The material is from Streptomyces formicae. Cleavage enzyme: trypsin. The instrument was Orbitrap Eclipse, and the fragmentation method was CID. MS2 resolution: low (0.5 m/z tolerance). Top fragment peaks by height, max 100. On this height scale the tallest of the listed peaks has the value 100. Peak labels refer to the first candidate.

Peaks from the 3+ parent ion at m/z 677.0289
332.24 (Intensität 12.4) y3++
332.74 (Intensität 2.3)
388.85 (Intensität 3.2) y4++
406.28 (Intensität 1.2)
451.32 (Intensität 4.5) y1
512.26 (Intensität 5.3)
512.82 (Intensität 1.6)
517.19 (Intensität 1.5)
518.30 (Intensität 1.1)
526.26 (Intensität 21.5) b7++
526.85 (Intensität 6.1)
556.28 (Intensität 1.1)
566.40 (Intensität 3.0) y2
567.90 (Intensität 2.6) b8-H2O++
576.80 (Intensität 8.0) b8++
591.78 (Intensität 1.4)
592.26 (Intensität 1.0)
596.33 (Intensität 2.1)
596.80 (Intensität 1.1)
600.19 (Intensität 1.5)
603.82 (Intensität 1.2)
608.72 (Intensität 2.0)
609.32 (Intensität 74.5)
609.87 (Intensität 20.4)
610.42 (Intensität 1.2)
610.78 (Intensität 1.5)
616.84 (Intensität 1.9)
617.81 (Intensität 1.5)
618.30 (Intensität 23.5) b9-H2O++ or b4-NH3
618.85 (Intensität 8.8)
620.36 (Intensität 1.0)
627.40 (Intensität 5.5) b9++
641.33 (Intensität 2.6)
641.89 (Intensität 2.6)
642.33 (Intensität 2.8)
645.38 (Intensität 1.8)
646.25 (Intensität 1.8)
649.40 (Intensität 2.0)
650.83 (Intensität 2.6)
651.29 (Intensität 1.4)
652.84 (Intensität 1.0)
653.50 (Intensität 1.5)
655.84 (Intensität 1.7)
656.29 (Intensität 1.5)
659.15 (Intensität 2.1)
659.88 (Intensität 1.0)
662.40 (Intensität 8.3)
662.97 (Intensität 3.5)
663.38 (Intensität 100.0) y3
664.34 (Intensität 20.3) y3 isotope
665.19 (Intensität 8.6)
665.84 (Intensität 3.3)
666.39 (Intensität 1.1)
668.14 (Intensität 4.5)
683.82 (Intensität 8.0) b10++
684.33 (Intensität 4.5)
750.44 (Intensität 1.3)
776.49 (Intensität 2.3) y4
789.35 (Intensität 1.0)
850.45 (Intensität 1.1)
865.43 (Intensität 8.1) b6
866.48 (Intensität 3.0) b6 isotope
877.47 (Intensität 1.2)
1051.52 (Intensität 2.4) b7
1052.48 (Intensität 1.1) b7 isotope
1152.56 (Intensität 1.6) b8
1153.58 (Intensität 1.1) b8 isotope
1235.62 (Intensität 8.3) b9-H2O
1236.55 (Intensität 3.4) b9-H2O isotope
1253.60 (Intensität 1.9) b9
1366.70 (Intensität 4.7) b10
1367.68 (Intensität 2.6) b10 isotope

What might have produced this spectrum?
* (tmtpro)-TTGADDWTTLPDK(tmtpro) (prob. 0.99)

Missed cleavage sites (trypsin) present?
Missed sites: 0.

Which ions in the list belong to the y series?
y1, y2, y3 and y4.